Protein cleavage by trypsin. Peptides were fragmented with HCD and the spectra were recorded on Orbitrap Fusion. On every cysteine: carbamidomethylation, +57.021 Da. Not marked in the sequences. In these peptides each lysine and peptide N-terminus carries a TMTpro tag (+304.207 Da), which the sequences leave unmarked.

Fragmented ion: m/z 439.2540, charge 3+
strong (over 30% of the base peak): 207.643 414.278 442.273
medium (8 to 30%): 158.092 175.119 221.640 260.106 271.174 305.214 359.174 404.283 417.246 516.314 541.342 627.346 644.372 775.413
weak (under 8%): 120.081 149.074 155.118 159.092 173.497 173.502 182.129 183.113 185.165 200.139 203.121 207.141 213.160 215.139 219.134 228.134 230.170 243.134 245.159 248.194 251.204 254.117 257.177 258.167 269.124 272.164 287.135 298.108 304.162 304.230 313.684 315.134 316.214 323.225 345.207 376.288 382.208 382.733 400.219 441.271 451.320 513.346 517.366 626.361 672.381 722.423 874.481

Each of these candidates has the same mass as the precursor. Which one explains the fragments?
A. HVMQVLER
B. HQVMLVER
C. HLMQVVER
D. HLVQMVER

The peptide is HVMQVLER (A).

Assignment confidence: 0.99
Matched peaks:
- y1-NH3, 158.092
- y1, 175.119
- int VL-CO, 185.165
- int QV-CO, 200.139
- int VL, 213.160
- int LE-CO, 215.139
- b1++, 221.640
- int QV, 228.134
- int LE, 243.134
- int MQ, 260.106
- b2++, 271.174
- y2-NH3, 287.135
- y2, 304.162
- intact tag, 305.214
- y5-H2O++, 313.684
- int VMQ, 359.174
- y3-NH3, 400.219
- a1, 414.278
- y3, 417.246
- b1, 442.273
- a2, 513.346
- y4, 516.314
- b2, 541.342
- y5-H2O, 626.361
- y5-NH3, 627.346
- y5, 644.372
- b3, 672.381
- y6, 775.413
- y7, 874.481